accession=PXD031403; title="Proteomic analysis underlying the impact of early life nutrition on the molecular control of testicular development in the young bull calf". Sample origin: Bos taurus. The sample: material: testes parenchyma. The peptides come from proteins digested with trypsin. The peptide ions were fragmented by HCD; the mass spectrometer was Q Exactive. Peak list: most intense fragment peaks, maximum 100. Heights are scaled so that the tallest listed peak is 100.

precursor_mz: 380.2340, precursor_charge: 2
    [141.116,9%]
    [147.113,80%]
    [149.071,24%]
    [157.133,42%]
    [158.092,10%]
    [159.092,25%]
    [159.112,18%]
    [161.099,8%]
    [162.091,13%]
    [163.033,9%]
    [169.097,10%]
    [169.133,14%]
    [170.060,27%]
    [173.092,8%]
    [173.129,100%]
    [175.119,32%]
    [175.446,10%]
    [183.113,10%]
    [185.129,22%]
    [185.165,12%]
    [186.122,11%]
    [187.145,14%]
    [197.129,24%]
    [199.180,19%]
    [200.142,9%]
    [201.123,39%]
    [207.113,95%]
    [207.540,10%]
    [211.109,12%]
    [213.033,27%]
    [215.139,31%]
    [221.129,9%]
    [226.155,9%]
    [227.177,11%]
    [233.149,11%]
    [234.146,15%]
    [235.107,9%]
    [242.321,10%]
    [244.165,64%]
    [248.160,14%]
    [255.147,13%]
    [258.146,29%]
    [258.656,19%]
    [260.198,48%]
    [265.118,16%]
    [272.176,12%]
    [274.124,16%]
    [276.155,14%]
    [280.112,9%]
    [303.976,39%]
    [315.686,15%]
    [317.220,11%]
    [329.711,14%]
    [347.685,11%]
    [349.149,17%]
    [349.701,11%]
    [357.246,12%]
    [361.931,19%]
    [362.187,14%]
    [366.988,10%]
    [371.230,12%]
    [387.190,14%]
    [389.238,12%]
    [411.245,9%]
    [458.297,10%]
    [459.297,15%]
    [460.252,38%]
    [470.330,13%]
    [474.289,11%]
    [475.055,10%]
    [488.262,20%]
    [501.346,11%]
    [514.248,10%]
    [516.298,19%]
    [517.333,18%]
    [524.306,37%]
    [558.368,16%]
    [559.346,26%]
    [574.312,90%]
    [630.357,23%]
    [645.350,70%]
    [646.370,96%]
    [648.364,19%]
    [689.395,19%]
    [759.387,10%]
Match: LSGLLEK
Confidence: fairly high, 85%
Close rivals: LSALDLK (very low, 5%)
PTMs: none | Theoretical neutral mass: 758.4538 Da | Error: -0.5 ppm | Organism: Bos taurus | Neutral mass: 758.453 Da | Residues whose order the peaks leave open: none
Fragment assignments (top candidate): y1 at 147.113; a2 at 173.129; b2-H2O at 183.113; b2 at 201.123; b3 at 258.146; y2 at 276.155; b4 at 371.230; y3 at 389.238; y5 at 559.346; y6 at 646.370